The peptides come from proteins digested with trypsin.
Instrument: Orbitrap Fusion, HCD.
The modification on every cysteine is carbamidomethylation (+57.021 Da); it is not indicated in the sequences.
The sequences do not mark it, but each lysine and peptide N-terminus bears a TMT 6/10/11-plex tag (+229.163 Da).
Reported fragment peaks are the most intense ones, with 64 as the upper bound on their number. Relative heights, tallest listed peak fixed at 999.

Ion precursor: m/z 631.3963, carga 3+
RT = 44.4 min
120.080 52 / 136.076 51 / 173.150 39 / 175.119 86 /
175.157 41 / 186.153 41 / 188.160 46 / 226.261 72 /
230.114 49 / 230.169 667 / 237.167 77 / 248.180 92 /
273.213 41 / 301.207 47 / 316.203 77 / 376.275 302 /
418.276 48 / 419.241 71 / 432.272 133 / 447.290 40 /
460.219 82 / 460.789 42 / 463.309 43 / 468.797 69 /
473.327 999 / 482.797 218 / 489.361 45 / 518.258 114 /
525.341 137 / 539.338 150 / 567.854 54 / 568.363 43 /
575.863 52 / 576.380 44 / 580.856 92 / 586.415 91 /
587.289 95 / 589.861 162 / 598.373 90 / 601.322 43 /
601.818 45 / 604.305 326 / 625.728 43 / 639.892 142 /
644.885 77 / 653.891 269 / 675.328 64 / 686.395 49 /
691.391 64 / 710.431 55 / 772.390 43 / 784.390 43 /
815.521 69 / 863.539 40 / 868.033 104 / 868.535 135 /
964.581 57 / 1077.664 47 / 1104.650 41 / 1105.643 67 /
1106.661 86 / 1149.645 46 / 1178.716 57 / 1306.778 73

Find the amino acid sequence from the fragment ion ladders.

The precursor sits at m/z 631.3963 with charge 3+, so the neutral mass is 1891.167 Da.

y series, C-terminal end first, starting from the mass of water plus a proton (19.018):
y1 376.275: +357.257 = K(+229.16)
y2 473.327: +97.052 = P
y3 586.415: +113.088 = L/I
y5 815.521: +229.106 = a gap, perhaps Q + T
What remains between the final y ion and the whole peptide (MH+)? 1076.65 = an unresolved gap

b-ion ladder, read starting at the N-terminus, from a single proton (1.007):
b ion 863.539: +862.532 = an unresolved gap
b ion 964.581: +101.042 = T
b ion 1077.664: +113.083 = L/I
b ion 1178.716: +101.052 = T
b ion 1306.778: +128.062 = Q
What is left from the last b ion to MH+ less water: 567.39 = an unresolved gap

The steps fix {862.532}TLTQLPK, where a mass stands for residues that they leave open. L is written for L/I.

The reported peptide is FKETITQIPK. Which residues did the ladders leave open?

862.532 Da is (tmt)-FK(tmt)E, whose residues add up to 862.532.
Calculated mass 1891.175 Da; observed 1891.167 Da.

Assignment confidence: very strong, 99%
Assignments: 120.080 (imm. F), 230.114 (internal-TQ), 230.169 (tag ion), 237.167 (y2(2+)), 376.275 (y1), 432.272 (b3(2+)), 473.327 (y2), 482.797 (b4(2+)), 539.338 (b5(2+)), 580.856 (b6-H2O(2+)), 586.415 (y3), 589.861 (b6(2+)), 625.728 (p-NH3(3+)), 644.885 (b7-H2O(2+)), 653.891 (b7(2+)), 710.431 (b8(2+)), 815.521 (y5), 863.539 (b3), 964.581 (b4), 1077.664 (b5), 1178.716 (b6), 1306.778 (b7)